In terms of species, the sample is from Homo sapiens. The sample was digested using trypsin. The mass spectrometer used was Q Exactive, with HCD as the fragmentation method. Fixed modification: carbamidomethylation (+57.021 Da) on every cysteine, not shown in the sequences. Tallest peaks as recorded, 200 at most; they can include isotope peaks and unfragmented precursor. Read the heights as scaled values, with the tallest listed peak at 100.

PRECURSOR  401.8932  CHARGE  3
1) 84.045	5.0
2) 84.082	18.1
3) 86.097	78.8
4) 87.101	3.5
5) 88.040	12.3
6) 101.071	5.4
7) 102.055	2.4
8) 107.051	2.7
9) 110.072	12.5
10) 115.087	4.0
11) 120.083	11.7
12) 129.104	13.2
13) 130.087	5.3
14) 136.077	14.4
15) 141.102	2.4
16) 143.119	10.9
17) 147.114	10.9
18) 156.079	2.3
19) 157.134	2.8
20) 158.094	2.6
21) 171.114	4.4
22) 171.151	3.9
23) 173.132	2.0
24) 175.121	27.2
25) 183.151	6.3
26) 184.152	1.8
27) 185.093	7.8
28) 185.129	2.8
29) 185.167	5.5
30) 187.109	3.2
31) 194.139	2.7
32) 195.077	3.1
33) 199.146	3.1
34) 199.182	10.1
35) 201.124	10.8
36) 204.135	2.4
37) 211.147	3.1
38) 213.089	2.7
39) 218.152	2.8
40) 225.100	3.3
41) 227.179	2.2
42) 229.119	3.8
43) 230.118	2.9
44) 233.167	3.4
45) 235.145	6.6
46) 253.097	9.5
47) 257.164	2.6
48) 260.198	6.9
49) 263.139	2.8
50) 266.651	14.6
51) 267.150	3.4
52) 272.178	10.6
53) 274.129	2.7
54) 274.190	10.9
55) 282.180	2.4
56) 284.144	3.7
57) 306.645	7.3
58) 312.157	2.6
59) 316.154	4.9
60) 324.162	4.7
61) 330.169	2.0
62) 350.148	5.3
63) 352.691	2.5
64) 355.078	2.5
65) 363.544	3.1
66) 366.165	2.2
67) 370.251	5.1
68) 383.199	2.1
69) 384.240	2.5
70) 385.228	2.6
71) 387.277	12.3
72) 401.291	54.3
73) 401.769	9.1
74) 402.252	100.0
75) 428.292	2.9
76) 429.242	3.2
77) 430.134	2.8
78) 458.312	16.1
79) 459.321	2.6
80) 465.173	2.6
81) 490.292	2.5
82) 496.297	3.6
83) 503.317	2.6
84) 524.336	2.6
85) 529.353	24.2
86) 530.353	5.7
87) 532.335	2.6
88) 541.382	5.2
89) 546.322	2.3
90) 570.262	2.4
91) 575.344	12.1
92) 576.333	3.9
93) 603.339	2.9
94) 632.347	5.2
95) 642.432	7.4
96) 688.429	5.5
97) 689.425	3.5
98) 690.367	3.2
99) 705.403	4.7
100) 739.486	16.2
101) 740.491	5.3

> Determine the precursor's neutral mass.
1202.658 Da, found by subtracting 1.00728 from the m/z and multiplying the difference by 3.

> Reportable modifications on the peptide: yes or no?
No, nothing to report.

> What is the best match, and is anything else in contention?
DPDHPLAALVR
How sure: confident, 99%
Alternative assignments: -

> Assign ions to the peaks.
86.097 (Imm-L/I), 87.101 (Imm-L/I isotope), 88.040 (a1), 110.072 (Imm-H), 157.134 (internal LA-CO), 158.094 (y1-NH3), 175.121 (y1), 183.151 (internal PL-CO), 185.093 (a2), 185.129 (internal LA), 194.139 (y3 2+), 195.077 (b2-H2O), 211.147 (internal PL), 213.089 (b2), 225.100 (internal DH-CO), 253.097 (internal DH), 257.164 (y2-NH3), 274.190 (y2), 350.148 (internal PDH), 370.251 (y7 2+), 387.277 (y3), 458.312 (y4), 465.173 (b4), 496.297 (y9 2+), 529.353 (y5), 530.353 (y5 isotope), 642.432 (y6), 739.486 (y7), 740.491 (y7 isotope)

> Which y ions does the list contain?
y1, y2, y3, y4, y5, y6, y7 and y9.

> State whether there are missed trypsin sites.
None.

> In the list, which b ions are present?
b2 and b4.

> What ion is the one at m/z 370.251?
mz=370.251; ion=y7 2+; description=the last 7 residues (PLAALVR), charge 2+